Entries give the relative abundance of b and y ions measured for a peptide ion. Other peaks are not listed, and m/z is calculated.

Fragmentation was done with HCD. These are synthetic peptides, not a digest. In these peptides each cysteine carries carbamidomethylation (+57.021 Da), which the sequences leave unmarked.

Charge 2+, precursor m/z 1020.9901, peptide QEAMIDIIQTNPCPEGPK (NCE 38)
[
147.113|0.15 <y1>
244.166|0.08 <y2>
258.108|0.22 <b2>
301.187|0.27 <y3>
329.146|0.62 <b3>
460.186|0.18 <b4>
527.282|1.00 <y5>
687.313|0.09 <y6>
688.297|0.06 <b6>
784.366|0.85 <y7>
898.409|0.18 <y8>
999.456|0.23 <y9>
1240.599|0.16 <y11>
]

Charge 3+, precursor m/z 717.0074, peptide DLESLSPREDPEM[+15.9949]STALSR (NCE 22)
[
229.118|0.28 <b2>
262.151|0.01 <y2>
358.161|0.15 <b3>
375.235|0.02 <y3>
391.197|0.02 <y7 2+>
445.193|0.08 <b4>
446.272|0.02 <y4>
504.245|0.08 <y9 2+>
547.320|0.02 <y5>
558.277|0.06 <b5>
634.352|0.05 <y6>
645.309|0.05 <b6>
684.818|0.01 <b12 2+>
704.330|0.01 <y12 2+>
752.857|0.53 <y13 2+>
758.335|0.01 <b13 2+>
781.387|0.04 <y7>
796.373|1.00 <y14 2+>
852.915|0.31 <y15 2+>
896.431|0.85 <y16 2+>
960.952|0.69 <y17 2+>
1007.483|0.04 <y9>
1142.532|0.03 <b10>
1368.628|0.01 <b12>
]

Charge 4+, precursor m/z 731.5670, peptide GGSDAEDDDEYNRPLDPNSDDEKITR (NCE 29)
[
115.050|0.11 <b2>
175.119|0.05 <y1>
202.082|0.18 <b3>
259.176|0.02 <y4 2+>
276.167|0.05 <y2>
317.109|0.21 <b4>
323.698|0.08 <y5 2+>
381.211|0.07 <y6 2+>
388.146|0.16 <b5>
389.251|0.08 <y3>
438.725|0.02 <y7 2+>
482.241|0.06 <y8 2+>
500.583|0.01 <y13 3+>
517.189|0.05 <b6>
517.346|0.06 <y4>
539.262|0.03 <y9 2+>
552.616|0.02 <y14 3+>
587.789|1.00 <y10 2+>
590.631|0.04 <y15 3+>
632.216|0.01 <b7>
644.985|0.07 <y16 3+>
645.302|0.13 <y11 2+>
646.388|0.06 <y5>
687.999|0.08 <y17 3+>
726.342|0.15 <y18 3+>
750.370|0.11 <y13 2+>
761.415|0.07 <y6>
764.684|0.18 <y19 3+>
803.026|0.49 <y20 3+>
828.421|0.05 <y14 2+>
846.041|0.35 <y21 3+>
869.720|0.24 <y22 3+>
875.345|0.01 <b16 2+>
876.442|0.06 <y7>
885.442|0.10 <y15 2+>
908.062|0.07 <y23 3+>
963.474|0.09 <y8>
966.974|0.11 <y16 2+>
1031.495|0.05 <y17 2+>
1077.517|0.03 <y9>
1089.009|0.05 <y18 2+>
1146.522|0.04 <y19 2+>
1174.570|0.13 <y10>
1204.036|0.08 <y20 2+>
1268.557|0.02 <y21 2+>
1289.597|0.02 <y11>
1433.616|0.03 <y25 2+>
1499.734|0.01 <y13>
]

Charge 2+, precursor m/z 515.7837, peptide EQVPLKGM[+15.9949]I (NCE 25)
[
132.102|0.02 <y1>
258.108|0.29 <b2>
336.159|0.01 <y3>
337.699|0.29 <y6 2+>
357.177|0.10 <b3>
387.233|0.03 <y7 2+>
450.236|0.01 <b8 2+>
464.254|0.04 <y4>
577.338|0.03 <y5>
674.391|1.00 <y6>
773.459|0.19 <y7>
899.466|0.01 <b8>
]

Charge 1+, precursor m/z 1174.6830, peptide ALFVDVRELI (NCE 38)
[
185.128|0.22 <b2>
332.197|0.36 <b3>
431.265|0.05 <b4>
530.330|0.12 <y4>
546.292|0.13 <b5>
629.398|1.00 <y5>
744.425|0.05 <y6>
801.462|0.11 <b7>
930.504|0.04 <b8>
]